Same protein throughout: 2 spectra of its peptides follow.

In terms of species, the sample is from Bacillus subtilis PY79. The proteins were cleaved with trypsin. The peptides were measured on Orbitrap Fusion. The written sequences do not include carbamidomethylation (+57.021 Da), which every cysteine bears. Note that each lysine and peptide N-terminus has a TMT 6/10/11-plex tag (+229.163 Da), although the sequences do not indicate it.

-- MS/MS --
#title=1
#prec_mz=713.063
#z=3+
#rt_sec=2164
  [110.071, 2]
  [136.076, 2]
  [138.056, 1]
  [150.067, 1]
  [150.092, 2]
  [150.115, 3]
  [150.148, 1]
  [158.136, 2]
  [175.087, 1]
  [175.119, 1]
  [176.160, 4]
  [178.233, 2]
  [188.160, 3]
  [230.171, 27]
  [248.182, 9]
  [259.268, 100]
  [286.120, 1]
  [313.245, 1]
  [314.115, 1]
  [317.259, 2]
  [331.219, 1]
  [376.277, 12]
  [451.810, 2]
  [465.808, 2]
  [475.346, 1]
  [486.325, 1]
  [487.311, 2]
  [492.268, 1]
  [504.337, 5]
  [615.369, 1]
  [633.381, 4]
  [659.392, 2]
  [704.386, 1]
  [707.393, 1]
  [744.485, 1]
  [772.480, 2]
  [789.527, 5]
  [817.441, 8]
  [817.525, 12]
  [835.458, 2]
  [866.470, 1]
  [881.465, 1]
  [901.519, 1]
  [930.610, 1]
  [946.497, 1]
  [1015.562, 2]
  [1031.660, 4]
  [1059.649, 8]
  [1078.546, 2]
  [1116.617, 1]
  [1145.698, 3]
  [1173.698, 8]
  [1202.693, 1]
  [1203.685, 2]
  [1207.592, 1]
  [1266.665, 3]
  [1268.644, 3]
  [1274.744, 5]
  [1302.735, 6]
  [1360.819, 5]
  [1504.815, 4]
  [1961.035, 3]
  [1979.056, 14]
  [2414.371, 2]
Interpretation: TKEIENEW[+15.9949]EQK - fairly confident
Annotated peaks: 376.277: y1 | 504.337: y2 | 633.381: y3 | 835.458: y4 | 1078.546: y6 | 1207.592: y7 | 331.219: b1 | 817.525: b3 | 930.610: b4 | 465.808: b4^2+ | 1059.649: b5 | 1173.698: b6 | 1302.735: b7 | 1504.815: b8 | 817.441: b9^2+ | 881.465: b10^2+ | 486.325: y2-H2O | 487.311: y2-NH3 | 615.369: y3-H2O | 946.497: y5-H2O | 789.527: a3 | 1031.660: a5 | 1145.698: a6 | 1274.744: a7 | 707.393: p-NH3^3+ | 230.171: whole tag

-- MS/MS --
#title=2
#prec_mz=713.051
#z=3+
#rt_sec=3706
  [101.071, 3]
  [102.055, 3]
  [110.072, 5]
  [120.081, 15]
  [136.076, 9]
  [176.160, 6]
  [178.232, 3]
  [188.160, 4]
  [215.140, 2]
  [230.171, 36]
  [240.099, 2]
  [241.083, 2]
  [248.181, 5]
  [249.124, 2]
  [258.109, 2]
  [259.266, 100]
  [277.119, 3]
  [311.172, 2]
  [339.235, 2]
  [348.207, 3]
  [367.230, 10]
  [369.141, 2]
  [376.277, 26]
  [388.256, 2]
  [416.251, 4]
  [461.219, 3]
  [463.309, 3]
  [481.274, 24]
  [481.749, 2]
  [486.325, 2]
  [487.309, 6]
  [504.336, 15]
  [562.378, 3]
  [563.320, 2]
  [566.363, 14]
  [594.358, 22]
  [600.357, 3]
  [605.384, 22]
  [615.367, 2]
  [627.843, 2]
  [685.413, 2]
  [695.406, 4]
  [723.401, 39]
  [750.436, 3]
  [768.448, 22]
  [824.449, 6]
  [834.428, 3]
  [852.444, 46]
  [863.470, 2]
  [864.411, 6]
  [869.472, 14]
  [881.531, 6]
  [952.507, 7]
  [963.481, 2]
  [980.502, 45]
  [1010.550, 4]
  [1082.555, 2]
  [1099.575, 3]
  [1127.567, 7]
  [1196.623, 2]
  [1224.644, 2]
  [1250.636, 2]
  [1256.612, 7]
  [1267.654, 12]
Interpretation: HNLEEQFEIYTQK - confident
Annotated peaks: 376.277: y1 | 504.336: y2 | 605.384: y3 | 768.448: y4 | 881.531: y5 | 367.230: b1 | 481.274: b2 | 594.358: b3 | 723.401: b4 | 852.444: b5 | 980.502: b6 | 1127.567: b7 | 1256.612: b8 | 486.325: y2-H2O | 487.309: y2-NH3 | 750.436: y4-H2O | 834.428: b5-H2O | 963.481: b6-NH3 | 481.749: b6-H2O^2+ | 339.235: a1 | 566.363: a3 | 695.406: a4 | 824.449: a5 | 952.507: a6 | 1099.575: a7 | 240.099: internal-EQ-H2O | 249.124: internal-FE-CO | 258.109: internal-EQ | 277.119: internal-FE | 101.071: immonium Q | 102.055: immonium E | 110.072: immonium H | 120.081: immonium F | 136.076: immonium Y | 230.171: whole tag

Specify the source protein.
Pyruvate dehydrogenase E1 component subunit alpha (pdhA, P21881).

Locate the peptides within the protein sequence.
TKEIENEWEQK (286-296), HNLEEQFEIYTQK (356-368).

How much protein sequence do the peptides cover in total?
24 of the 371 residues, or 6%.